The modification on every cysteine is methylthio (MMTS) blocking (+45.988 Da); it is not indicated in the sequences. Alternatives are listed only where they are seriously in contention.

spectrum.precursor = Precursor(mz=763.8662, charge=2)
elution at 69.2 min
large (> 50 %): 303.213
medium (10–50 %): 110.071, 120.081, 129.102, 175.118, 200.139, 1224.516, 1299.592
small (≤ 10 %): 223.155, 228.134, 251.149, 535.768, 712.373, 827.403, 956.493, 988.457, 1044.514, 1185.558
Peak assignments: y1+ +R = 175.118; y2+ +K = 303.213; y5+ +FFD = 712.373; y6+ +D = 827.403; y8++ +DK = 535.768; y9+ +D = 1185.558; y10+ +N = 1299.592; b2+ +NL = 228.134; b10+ = 1224.516; a2+ = 200.139; imm. F = 120.081
Ranked matches:
#1 NLNDDKDFFDKR - 0.99
Formula: C66H99N19O23; Intensity explained: 76%; From protein: Protein translocation protein SEC63 (SEC63, P14906); Location: 539-550; Organism: Saccharomyces cerevisiae; Precursor neutral mass: 1525.718 Da; Stretches of unproven order: N1-L2, D5-K6, F8-D10

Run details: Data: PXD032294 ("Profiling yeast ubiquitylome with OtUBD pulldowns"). The sample was taken from Saccharomyces cerevisiae. Sample details: material: whole cell lysate, affinity pulldown eluate; medium: YPD; time: mid-exponential phase. The digest was prepared with trypsin. Instrument for these spectra: Q Exactive.